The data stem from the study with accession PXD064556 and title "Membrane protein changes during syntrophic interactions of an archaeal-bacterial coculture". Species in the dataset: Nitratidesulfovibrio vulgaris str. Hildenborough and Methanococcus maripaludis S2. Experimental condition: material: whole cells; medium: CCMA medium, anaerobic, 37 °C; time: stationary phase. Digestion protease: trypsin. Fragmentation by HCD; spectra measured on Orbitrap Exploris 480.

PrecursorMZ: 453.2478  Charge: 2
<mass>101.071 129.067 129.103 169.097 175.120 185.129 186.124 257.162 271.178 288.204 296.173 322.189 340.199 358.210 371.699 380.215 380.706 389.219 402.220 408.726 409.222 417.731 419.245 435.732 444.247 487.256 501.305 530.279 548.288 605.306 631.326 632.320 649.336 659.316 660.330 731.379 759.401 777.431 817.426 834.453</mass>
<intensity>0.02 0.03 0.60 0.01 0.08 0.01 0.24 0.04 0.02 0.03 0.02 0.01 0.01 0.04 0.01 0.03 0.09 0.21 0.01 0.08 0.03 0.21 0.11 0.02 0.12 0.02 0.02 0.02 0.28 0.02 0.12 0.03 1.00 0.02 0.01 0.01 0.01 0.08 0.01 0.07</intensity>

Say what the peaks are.
175.12 [y1 +R], 288.20 [y2 +L], 419.25 [y3 +M], 548.29 [y4 +E], 649.34 [y5 +T], 777.43 [y6 +K], 389.22 [y6²⁺], 834.45 [y7 +G], 417.73 [y7²⁺], 129.07 [b2 +AG], 257.16 [b3 +K], 358.21 [b4 +T], 487.26 [b5 +E], 731.38 [b7 +ML], 271.18 [y2-NH3], 402.22 [y3-NH3], 530.28 [y4-H2O], 631.33 [y5-H2O], 380.22 [y6-H2O²⁺], 380.71 [y6-NH3²⁺], 817.43 [y7-NH3], 408.73 [y7-H2O²⁺], 409.22 [y7-NH3²⁺], 340.20 [b4-H2O], 101.07 [a2], 444.25 [parent-H2O²⁺], 186.12 [int GK]

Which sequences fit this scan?
AGKTEMLR (99%)

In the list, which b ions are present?
b2, b3, b4, b5 and b7.

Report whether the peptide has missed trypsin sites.
1 missed: after K3.